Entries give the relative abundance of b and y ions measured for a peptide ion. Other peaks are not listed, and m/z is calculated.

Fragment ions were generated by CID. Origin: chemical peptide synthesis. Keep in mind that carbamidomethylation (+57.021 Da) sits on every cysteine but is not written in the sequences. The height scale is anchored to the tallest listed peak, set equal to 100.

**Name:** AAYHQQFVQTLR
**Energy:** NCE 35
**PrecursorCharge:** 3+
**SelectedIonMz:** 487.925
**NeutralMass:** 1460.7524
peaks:
143.08 <1> (b2)
175.12 <3> (y1)
259.16 <6> (y4++)
288.20 <6> (y2)
308.69 <9> (y5++)
350.16 <5> (b6++)
382.23 <10> (y6++)
389.25 <22> (y3)
423.70 <30> (b7++)
443.20 <3> (b4)
446.26 <2> (y7++)
473.23 <25> (b8++)
510.29 <2> (y8++)
517.31 <100> (y4)
537.26 <11> (b9++)
571.26 <3> (b5)
578.81 <4> (y9++)
587.79 <6> (b10++)
616.38 <24> (y5)
644.33 <1> (b11++)
660.35 <74> (y10++)
695.86 <5> (y11++)
699.32 <9> (b6)
763.45 <9> (y6)
846.39 <17> (b7)
945.46 <5> (b8)
END

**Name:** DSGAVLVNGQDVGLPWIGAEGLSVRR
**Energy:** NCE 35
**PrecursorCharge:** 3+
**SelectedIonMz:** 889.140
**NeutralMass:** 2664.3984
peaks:
331.12 <4> (b4)
430.19 <5> (b5)
472.77 <3> (y9++)
529.31 <2> (y10++)
543.28 <9> (b6)
642.35 <9> (b7)
670.88 <20> (y12++)
727.42 <3> (y13++)
756.39 <25> (b8)
805.46 <11> (y15++)
813.41 <2> (b9)
816.47 <2> (y7)
862.98 <12> (y16++)
927.01 <8> (y17++)
941.47 <1> (b10)
955.52 <43> (y18++)
1012.54 <100> (y19++)
1062.07 <71> (y20++)
1155.56 <3> (b12)
1168.15 <17> (y22++)
1325.67 <3> (b14)
END

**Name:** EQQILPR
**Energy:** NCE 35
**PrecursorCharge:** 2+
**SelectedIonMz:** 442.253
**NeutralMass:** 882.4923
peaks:
175.12 <2> (y1)
258.11 <3> (b2)
272.17 <81> (y2)
313.70 <7> (y5++)
385.26 <100> (y3)
386.17 <20> (b3)
498.34 <14> (y4)
499.25 <7> (b4)
612.34 <4> (b5)
626.40 <12> (y5)
END

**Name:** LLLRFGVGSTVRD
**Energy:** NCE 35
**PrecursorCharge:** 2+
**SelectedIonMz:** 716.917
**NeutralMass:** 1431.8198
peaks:
227.18 <4> (b2)
290.15 <2> (y2)
340.26 <2> (b3)
389.21 <2> (y3)
400.26 <2> (b7++)
428.77 <5> (b8++)
469.24 <1> (y9++)
472.29 <4> (b9++)
490.26 <5> (y4)
496.36 <12> (b4)
522.81 <1> (b10++)
547.29 <5> (y10++)
572.35 <2> (b11++)
577.29 <5> (y5)
603.83 <11> (y11++)
634.32 <17> (y6)
643.43 <6> (b5)
650.40 <100> (b12++)
660.38 <60> (y12++)
700.45 <7> (b6)
733.38 <5> (y7)
790.41 <21> (y8)
799.52 <9> (b7)
856.54 <6> (b8)
937.47 <34> (y9)
943.57 <7> (b9)
1044.62 <10> (b10)
1143.69 <10> (b11)
END

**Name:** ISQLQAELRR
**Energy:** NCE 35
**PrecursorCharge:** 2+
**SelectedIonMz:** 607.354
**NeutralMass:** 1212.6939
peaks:
175.12 <18> (y1)
201.12 <4> (b2)
322.70 <4> (y5++)
329.18 <34> (b3)
331.22 <6> (y2)
386.72 <6> (y6++)
442.27 <30> (b4)
443.27 <22> (y7++)
444.30 <74> (y3)
507.30 <24> (y8++)
520.30 <4> (b9++)
550.81 <54> (y9++)
570.32 <18> (b5)
573.35 <14> (y4)
641.36 <6> (b6)
644.38 <20> (y5)
770.40 <16> (b7)
772.44 <20> (y6)
883.49 <4> (b8)
885.53 <8> (y7)
1039.59 <100> (b9)
1100.62 <2> (y9)
END

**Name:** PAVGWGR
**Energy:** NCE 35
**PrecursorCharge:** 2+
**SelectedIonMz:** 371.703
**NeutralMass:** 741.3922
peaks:
169.10 <43> (b2)
175.12 <2> (y1)
232.14 <4> (y2)
268.17 <19> (b3)
287.66 <2> (y5++)
325.19 <4> (b4)
418.22 <9> (y3)
475.24 <59> (y4)
511.27 <2> (b5)
574.31 <100> (y5)
645.35 <24> (y6)
END

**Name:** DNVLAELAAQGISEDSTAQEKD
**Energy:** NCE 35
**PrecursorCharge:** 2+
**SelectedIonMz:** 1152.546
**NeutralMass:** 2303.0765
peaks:
391.18 <6> (y3)
442.23 <1> (b4)
513.27 <3> (b5)
519.24 <13> (y4)
590.28 <15> (y5)
640.29 <1> (y12++)
642.31 <6> (b6)
691.33 <10> (y6)
739.83 <5> (y14++)
755.39 <10> (b7)
778.36 <17> (y7)
826.43 <27> (b8)
893.38 <32> (y8)
896.42 <2> (y17++)
897.47 <43> (b9)
988.48 <4> (y19++)
1022.43 <25> (y9)
1025.53 <19> (b10)
1082.55 <33> (b11)
1086.03 <1> (b21++)
1109.46 <100> (y10)
1195.63 <54> (b12)
1222.54 <15> (y11)
1279.56 <88> (y12)
1282.66 <12> (b13)
1407.62 <20> (y13)
1411.71 <4> (b14)
1478.66 <40> (y14)
1526.73 <6> (b15)
1549.70 <20> (y15)
1613.77 <7> (b16)
1662.78 <6> (y16)
1714.81 <5> (b17)
1785.85 <10> (b18)
1791.82 <4> (y17)
1862.86 <3> (y18)
1913.91 <9> (b19)
END